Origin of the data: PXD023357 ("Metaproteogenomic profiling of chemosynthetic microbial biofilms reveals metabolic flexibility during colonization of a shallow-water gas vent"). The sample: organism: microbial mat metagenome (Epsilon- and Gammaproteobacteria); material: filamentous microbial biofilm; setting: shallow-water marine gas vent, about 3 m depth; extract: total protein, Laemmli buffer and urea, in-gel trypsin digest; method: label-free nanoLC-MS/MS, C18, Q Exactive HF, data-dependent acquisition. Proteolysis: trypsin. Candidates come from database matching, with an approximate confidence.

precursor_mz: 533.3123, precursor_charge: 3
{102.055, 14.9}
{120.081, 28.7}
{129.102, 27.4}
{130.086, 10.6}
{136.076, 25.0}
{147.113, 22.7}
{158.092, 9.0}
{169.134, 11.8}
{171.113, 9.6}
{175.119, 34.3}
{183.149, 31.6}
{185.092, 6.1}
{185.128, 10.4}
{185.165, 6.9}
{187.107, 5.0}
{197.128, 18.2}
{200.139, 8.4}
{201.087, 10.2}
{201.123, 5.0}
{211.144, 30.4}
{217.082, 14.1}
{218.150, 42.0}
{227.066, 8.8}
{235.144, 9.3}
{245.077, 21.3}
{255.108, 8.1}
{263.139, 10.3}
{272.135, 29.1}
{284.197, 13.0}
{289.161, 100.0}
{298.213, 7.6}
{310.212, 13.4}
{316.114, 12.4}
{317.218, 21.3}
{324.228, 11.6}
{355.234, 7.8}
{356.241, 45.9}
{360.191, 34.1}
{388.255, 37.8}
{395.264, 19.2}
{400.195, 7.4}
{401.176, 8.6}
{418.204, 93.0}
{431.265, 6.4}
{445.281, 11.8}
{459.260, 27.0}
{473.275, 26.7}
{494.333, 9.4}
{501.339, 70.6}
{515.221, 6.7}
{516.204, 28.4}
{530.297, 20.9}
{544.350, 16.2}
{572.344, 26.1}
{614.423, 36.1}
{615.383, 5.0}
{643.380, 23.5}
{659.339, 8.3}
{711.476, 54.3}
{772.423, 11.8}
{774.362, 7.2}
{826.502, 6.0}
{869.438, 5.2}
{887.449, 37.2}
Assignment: LPVYVAEDPLLAVAK
Chance of being right: 99%
Modified residues: none
Molecular formula: C76H124N16O21
Calculated mass: 1596.9127 Da
Mass error: +1.5 ppm
Explained intensity: 71%
Bonds covered: 13 of 14
Fragment matches: 501.34 = y5; 711.48 = y7; 356.24 = y7++; 218.15 = y2; 388.26 = y4; 887.45 = b8; 614.42 = y6; 360.19 = internal PVY; 183.15 = a2; 211.14 = b2; 129.10 = y1-H2O; 459.26 = internal PVYV; 473.28 = b4; 572.34 = b5; 136.08 = imm Y; 643.38 = b6; 147.11 = y1; 317.22 = y3; 245.08 = internal ED; 530.30 = internal PVYVA; 395.26 = internal PLLA; 197.13 = internal PV; 544.35 = a5; 102.06 = imm E; 217.08 = internal ED-CO; 310.21 = b3; 284.20 = internal LAV; 316.11 = internal AED; 445.28 = a4; 169.13 = internal PV-CO; 772.42 = b7; 324.23 = internal PLL; 130.09 = y1-NH3; 185.13 = internal LA; 263.14 = internal VY; 201.09 = internal AE; 171.11 = internal VA; 494.33 = internal PLLAV; 235.14 = internal VY-CO; 227.07 = internal ED-H2O; 200.14 = y2-H2O; 659.34 = internal PVYVAE; 355.23 = internal LAVA; 298.21 = internal LLA; 826.50 = y8; 869.44 = b8-H2O; 201.12 = y2-NH3; 615.38 = a6